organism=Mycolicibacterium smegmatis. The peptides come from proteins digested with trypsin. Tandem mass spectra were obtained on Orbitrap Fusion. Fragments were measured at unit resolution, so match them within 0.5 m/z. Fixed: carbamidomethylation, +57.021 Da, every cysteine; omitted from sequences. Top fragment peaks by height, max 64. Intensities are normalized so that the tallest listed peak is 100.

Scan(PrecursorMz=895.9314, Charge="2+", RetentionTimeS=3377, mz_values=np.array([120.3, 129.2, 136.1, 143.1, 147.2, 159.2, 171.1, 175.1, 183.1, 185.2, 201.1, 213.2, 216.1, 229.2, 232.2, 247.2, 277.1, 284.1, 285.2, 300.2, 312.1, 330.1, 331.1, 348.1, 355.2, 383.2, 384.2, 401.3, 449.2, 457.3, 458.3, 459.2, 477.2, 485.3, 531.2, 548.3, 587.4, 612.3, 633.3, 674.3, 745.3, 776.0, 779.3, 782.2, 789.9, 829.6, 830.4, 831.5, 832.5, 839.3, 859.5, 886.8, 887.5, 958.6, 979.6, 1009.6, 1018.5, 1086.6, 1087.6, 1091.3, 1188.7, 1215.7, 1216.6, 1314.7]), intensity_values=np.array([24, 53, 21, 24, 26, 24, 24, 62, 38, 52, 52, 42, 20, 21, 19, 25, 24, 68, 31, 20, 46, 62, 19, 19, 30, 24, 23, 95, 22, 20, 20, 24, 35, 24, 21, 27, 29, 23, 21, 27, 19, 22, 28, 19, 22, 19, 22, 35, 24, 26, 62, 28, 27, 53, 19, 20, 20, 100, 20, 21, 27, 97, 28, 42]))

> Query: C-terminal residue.
Arginine (R).

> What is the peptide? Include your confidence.
EAEFVEGAVNASSVPER
Match probability: 99%

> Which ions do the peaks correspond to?
175.1 is y1, 401.3 is y3, 587.4 is y5, 674.3 is y6, 745.3 is y7, 859.5 is y8, 958.6 is y9, 1086.6 is y11, 1215.7 is y12, 1314.7 is y13, 831.5 is y16(2+), 201.1 is b2, 330.1 is b3, 477.2 is b4, 383.2 is y3-18, 183.1 is b2-18, 312.1 is b3-18, 459.2 is b4-18, 449.2 is a4, 548.3 is a5, 120.3 is Imm-F, 1087.6 is y11 13C, 1216.6 is y12 13C

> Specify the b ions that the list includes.
b2, b3 and b4.